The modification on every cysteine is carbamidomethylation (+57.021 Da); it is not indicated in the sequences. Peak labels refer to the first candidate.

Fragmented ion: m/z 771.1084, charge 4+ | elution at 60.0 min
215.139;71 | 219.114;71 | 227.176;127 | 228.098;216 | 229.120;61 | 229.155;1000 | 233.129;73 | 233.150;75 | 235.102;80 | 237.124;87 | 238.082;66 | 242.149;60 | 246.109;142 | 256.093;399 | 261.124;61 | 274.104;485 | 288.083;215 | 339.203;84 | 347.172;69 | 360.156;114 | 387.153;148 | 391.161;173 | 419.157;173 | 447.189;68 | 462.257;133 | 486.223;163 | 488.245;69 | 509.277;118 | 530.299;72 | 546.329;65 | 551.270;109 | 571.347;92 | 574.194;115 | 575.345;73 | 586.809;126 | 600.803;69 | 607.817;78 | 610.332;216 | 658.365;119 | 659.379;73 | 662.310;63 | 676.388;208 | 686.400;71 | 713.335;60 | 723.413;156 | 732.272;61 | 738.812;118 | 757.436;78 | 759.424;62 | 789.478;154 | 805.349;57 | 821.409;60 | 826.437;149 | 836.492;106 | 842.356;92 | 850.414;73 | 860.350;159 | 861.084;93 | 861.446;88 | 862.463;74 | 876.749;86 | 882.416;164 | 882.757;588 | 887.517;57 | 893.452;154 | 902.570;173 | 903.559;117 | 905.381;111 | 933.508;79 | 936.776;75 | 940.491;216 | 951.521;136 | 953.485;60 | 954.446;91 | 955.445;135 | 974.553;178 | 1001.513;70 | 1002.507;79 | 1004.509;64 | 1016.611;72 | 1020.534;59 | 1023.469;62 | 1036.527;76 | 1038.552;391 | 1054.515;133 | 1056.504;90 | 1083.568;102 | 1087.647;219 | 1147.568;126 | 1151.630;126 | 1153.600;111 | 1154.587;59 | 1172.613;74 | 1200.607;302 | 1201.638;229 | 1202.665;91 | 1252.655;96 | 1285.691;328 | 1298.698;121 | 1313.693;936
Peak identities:
- 509.28: y4
- 723.41: y6 +LT
- 836.49: y7 +L
- 951.52: y8 +D
- 1038.55: y9 +S
- 1151.63: y10 +I
- 893.45: y16++
- 1036.53: y19++ +ASK
- 882.42: y24+++
- 936.78: y25+++ +Y
- 274.10: b3 +DGT
- 546.33: y5-CH4SO
- 887.52: y8-CH4SO
- 933.51: y8-H2O
- 974.55: y9-CH4SO
- 1020.53: y9-H2O
- 256.09: b3-H2O
- 419.16: b4-H2O
- 246.11: a3
- 360.16: int(PFD)
- 447.19: int(PFDS)
- 574.19: int(PSNCD)
Candidate: DGTYPSNCDASKPFDSSTISDLLTSM[+15.9949]KK
Estimated confidence: 0.90
Chemical formula: C129H205N33O50S2
Calculated monoisotopic mass: 3080.3954 Da
Precursor error: +2.9 ppm
Intensity explained: 24%
Measured neutral mass: 3080.404 Da
Residues the ladder does not order: D1-T3, P5-D9, A10-K12, P13-T18, L23-T24, S25-K28
Likely also present: ILNNGQLLTLSLDK, 2+, precursor 771.45. Ions: b2 227.18, y4 462.26, y5 575.35, y6 676.39, y7 789.48

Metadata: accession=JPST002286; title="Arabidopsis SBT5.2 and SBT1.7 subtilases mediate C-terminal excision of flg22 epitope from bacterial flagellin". The study sought Arabidopsis apoplastic proteases that cleave bacterial flagellin at the C-terminus of the flg22 epitope. Proteins secreted into submerged culture medium were separated by native two-dimensional electrophoresis, active gel pieces were found with a fluorescence-quenching substrate and identified by in-gel digestion proteomics. Flagellin digests made with medium from wild-type and subtilase mutant plants were compared, and the leaf apoplast proteome was compared with the submerged culture medium proteome. Digestion enzyme: trypsin. The fragmentation method was HCD, and the measurements were made on Q Exactive.